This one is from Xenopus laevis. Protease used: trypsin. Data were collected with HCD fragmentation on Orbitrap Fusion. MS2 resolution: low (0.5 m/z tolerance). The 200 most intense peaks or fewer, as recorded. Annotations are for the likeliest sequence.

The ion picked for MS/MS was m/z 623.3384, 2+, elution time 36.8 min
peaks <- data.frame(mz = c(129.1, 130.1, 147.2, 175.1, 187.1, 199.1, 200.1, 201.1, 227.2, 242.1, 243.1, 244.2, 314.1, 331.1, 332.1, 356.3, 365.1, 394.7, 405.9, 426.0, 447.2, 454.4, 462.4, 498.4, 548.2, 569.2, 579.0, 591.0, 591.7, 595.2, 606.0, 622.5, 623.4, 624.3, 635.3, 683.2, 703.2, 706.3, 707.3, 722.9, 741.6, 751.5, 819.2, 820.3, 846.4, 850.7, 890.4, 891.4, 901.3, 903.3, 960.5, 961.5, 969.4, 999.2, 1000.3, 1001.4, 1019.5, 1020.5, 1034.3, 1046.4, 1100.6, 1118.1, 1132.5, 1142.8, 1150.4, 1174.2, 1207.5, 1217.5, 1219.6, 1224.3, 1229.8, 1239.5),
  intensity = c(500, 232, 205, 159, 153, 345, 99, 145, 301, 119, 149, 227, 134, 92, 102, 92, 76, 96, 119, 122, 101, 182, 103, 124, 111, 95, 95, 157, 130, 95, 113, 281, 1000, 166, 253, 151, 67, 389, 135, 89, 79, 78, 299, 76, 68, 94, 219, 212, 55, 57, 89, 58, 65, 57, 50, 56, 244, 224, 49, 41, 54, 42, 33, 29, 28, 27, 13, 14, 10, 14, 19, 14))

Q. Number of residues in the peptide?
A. Number of residues: 12.

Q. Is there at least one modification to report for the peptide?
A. Negative.

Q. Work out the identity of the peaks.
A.
147.2,y_1 +K
332.1,y_3 +NA
447.2,y_4 +D
548.2,y_5 +T
635.3,y_6 +S
706.3,y_7 +A
819.2,y_8 +L
890.4,y_9 +A
1019.5,y_10 +E
1132.5,y_11 +L
227.2,b_2 +IL
356.3,b_3 +E
129.1,y_1-H2O
201.1,y_2-NH3
314.1,y_3-H2O
199.1,a_2
707.3,y_7 iso1
820.3,y_8 iso1

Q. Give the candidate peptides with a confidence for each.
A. ILEALASTDNAK
Reliability: 99%
Next best: n/a